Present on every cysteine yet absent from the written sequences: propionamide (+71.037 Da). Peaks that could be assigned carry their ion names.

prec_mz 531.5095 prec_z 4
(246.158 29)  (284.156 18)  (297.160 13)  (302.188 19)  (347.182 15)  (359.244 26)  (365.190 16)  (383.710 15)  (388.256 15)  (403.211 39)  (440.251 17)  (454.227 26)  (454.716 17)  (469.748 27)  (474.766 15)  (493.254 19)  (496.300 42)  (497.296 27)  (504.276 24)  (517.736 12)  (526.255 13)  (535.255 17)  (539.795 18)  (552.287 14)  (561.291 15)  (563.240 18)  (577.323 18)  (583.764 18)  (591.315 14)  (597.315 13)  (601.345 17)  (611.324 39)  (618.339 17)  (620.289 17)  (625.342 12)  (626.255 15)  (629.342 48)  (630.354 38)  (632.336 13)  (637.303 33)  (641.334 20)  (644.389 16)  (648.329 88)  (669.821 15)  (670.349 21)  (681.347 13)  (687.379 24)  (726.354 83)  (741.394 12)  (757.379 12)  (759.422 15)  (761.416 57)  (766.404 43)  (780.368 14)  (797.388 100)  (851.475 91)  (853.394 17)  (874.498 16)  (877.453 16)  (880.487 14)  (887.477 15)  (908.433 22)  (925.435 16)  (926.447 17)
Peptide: unknown

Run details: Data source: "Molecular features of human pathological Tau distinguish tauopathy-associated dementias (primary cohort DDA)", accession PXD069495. Source species: Homo sapiens. The sample: material: cerebral cortex; clinical group: chronic traumatic encephalopathy; extract: sarkosyl-insoluble fraction. The proteins had been digested by trypsin. MS/MS acquired on timsTOF Pro.